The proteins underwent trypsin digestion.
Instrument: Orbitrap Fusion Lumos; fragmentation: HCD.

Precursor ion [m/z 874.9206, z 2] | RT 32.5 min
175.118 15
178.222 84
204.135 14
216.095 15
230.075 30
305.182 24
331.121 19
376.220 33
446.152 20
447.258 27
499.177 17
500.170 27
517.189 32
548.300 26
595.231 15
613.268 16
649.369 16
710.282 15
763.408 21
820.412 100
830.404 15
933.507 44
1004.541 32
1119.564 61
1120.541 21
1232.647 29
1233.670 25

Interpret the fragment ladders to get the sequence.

Precursor at m/z 874.9206 and 2+, hence neutral mass 1747.827 Da.

With water plus a proton (19.018) as the starting point, the y ladder from the C-terminus reads:
y2 204.135: +185.117 = a gap (could be G + K, in either order)
y3 305.182: +101.047 = T
y4 376.220: +71.038 = A
y5 447.258: +71.038 = A
y6 548.300: +101.042 = T
y8 763.408: +215.108 = a gap (could be K + S, or N + T, or Q + S, in either order)
y9 820.412: +57.004 = G
y10 933.507: +113.095 = L/I
y11 1004.541: +71.034 = A
y12 1119.564: +115.023 = D
y13 1232.647: +113.083 = L/I
What remains between the final y ion and the whole peptide (MH+)? 516.19 = a gap of unknown composition

b-ion ladder, read starting at the N-terminus, from a single proton (1.007):
b2 230.075: +229.068 = a gap (could be D + N, in either order)
b3 331.121: +101.046 = T
b4 446.152: +115.031 = D
b5 517.189: +71.037 = A

Sequence with mass gaps: (229.068 Da)TDALDALG(215.108 Da)TAAT(185.117 Da). L = Leu or Ile.

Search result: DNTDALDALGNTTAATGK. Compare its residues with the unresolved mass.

The gap of 229.068 is DN, calculated 229.070.
The gap of 215.108 is NT, calculated 215.091.
The gap of 185.117 is GK, calculated 185.116.
Its calculated mass is 1747.822 Da, and the precursor gives 1747.827.

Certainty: 0.99
Assignments: 204.135 = y2+ | 230.075 = b2+ | 305.182 = y3+ | 331.121 = b3+ | 376.220 = y4+ | 446.152 = b4+ | 447.258 = y5+ | 499.177 = b5-H2O+ | 500.170 = b5-NH3+ | 517.189 = b5+ | 548.300 = y6+ | 763.408 = y8+ | 820.412 = y9+ | 933.507 = y10+ | 1004.541 = y11+ | 1119.564 = y12+ | 1232.647 = y13+